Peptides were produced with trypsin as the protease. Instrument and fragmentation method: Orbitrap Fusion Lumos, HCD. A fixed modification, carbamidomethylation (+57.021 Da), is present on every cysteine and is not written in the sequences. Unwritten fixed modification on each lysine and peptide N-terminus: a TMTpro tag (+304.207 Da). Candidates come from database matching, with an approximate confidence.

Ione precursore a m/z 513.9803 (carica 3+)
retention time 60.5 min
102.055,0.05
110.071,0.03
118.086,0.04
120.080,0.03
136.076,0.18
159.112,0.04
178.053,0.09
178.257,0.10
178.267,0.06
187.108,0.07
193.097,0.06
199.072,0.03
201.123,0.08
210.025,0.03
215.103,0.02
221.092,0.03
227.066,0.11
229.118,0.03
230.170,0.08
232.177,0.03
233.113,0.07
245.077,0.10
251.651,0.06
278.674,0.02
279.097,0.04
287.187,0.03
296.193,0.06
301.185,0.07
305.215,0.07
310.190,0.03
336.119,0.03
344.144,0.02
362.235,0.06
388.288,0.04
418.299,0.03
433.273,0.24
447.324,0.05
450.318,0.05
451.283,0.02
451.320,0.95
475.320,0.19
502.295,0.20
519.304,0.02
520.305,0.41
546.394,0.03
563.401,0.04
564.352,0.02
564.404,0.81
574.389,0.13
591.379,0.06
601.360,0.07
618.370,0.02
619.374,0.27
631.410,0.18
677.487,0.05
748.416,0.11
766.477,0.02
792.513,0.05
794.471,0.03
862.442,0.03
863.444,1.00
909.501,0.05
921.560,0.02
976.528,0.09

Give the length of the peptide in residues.
Number of residues: 8.

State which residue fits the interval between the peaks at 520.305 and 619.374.
A gap of 99.069 fits valine (V), residue mass 99.068.

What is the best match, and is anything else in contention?
QSVEDILK
Confidence: very high, 99%

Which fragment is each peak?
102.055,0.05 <imm(E)>
110.071,0.03 <?>
118.086,0.04 <?>
120.080,0.03 <?>
136.076,0.18 <?>
159.112,0.04 <int SV-CO>
178.053,0.09 <?>
178.257,0.10 <?>
178.267,0.06 <?>
187.108,0.07 <int SV>
193.097,0.06 <?>
199.072,0.03 <?>
201.123,0.08 <int VE-CO>
210.025,0.03 <?>
215.103,0.02 <?>
221.092,0.03 <?>
227.066,0.11 <int ED-H2O>
229.118,0.03 <int VE>
230.170,0.08 <?>
232.177,0.03 <?>
233.113,0.07 <?>
245.077,0.10 <int ED>
251.651,0.06 <?>
278.674,0.02 <?>
279.097,0.04 <?>
287.187,0.03 <?>
296.193,0.06 <?>
301.185,0.07 <?>
305.215,0.07 <intact tag>
310.190,0.03 <?>
336.119,0.03 <?>
344.144,0.02 <int VED>
362.235,0.06 <?>
388.288,0.04 <?>
418.299,0.03 <?>
433.273,0.24 <b1>
447.324,0.05 <?>
450.318,0.05 <?>
451.283,0.02 <?>
451.320,0.95 <y1>
475.320,0.19 <?>
502.295,0.20 <b2-H2O>
519.304,0.02 <?>
520.305,0.41 <b2>
546.394,0.03 <y2-H2O>
563.401,0.04 <?>
564.352,0.02 <?>
564.404,0.81 <y2>
574.389,0.13 <?>
591.379,0.06 <a3>
601.360,0.07 <b3-H2O>
618.370,0.02 <?>
619.374,0.27 <b3>
631.410,0.18 <?>
677.487,0.05 <y3>
748.416,0.11 <b4>
766.477,0.02 <?>
792.513,0.05 <y4>
794.471,0.03 <?>
862.442,0.03 <?>
863.444,1.00 <b5>
909.501,0.05 <?>
921.560,0.02 <y5>
976.528,0.09 <b6>

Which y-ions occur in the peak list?
y1, y2, y3, y4 and y5.

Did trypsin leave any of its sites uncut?
Missed cleavages: none.

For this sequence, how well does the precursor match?
Error +1.7 ppm vs. calculated m/z 513.9794.

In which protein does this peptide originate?
Phosphoglucomutase-1 (Pgm1, Q9D0F9), residues 407 to 414.